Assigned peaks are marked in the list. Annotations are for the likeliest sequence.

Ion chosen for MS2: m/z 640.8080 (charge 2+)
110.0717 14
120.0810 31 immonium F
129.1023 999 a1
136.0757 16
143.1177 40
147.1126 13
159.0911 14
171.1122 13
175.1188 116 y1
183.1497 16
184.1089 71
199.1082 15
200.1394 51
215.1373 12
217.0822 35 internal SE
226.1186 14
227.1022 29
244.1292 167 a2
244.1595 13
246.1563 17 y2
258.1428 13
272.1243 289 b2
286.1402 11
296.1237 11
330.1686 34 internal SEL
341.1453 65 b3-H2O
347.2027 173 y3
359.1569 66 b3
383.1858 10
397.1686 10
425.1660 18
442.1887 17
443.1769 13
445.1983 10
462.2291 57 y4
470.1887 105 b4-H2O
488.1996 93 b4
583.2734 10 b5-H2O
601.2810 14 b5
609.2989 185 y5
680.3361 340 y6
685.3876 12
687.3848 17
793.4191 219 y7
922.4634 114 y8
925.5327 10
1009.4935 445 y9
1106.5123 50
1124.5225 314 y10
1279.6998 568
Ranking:
- (cam)-VDSELAFDTAR (confidence 85%)
Chemical formula: C54H85N15O21
Calculated monoisotopic mass: 1279.6044 Da
Explained intensity: 78%
Cleavages seen: 10 of 10
Protein: 2-methylcitrate dehydratase (BJF96_g2547, A0A444RX95)

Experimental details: This one is from Verticillium dahliae JR2. The sample: strain: JR2; material: mycelium; medium: simulated xylem medium; time: 2 days; extract: GFP pull-down eluate. Peptides were produced with trypsin as the protease. Mass spectrometer used: Q Exactive HF. Fragments with a clear isotope pattern were recalculated as singly charged ions.